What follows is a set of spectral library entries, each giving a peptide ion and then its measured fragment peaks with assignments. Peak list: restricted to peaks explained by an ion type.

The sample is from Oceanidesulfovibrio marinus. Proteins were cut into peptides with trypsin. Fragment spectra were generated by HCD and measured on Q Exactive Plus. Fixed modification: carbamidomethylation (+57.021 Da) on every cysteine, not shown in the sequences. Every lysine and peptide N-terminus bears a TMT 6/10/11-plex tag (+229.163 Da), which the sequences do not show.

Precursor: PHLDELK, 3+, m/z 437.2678
102.055 6 (E immonium)
110.071 28 (H immonium)
201.123 4 (internal-LD-CO)
229.118 9 (internal-LD)
230.170 39 (tag ion)
232.644 53 (b2(2+))
245.076 6 (internal-DE)
289.186 10 (b3(2+))
346.699 87 (b4(2+))
376.275 100 (y1)
411.221 28 (b5(2+))
464.281 95 (b2)
489.359 39 (y2)
577.370 5 (b3)
600.392 11 (y3-H2O)
618.402 29 (y3)
692.391 10 (b4)
733.429 38 (y4)
821.435 7 (b5)
Match confidence: firm